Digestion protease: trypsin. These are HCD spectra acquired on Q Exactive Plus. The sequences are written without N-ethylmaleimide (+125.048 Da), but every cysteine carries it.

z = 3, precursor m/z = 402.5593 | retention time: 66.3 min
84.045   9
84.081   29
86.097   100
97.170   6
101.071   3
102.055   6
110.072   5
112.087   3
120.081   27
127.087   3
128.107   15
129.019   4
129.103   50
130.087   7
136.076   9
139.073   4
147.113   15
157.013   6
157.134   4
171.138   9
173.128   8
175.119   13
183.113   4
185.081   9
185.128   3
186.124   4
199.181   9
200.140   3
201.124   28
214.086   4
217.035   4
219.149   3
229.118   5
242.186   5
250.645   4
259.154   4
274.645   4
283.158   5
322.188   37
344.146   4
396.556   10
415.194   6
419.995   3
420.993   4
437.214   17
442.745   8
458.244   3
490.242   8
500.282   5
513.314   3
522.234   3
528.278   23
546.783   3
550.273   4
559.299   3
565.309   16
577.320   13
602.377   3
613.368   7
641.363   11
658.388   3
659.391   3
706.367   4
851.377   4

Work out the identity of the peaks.
m/z 86.097: L/I immonium
m/z 322.188: y(2)
m/z 84.081: K-NH3 immonium
m/z 120.081: F immonium
m/z 528.278: b(4)
m/z 437.214: y(3)
m/z 565.309: y(4)
m/z 175.119: y(1)
m/z 641.363: b(5)
m/z 396.556: precursor-H2O+++
m/z 84.045: E-H2O immonium
m/z 442.745: b(7)++
m/z 613.368: a(5)
m/z 415.194: b(3)
m/z 102.055: a(1)
m/z 283.158: y(4)++
m/z 500.282: a(4)
m/z 242.186: int IK
m/z 274.645: y(4)-NH3++
m/z 112.087: R-NH3 immonium

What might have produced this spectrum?
EREIIKDFR, 99%

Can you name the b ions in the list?
b3, b4, b5 and b7.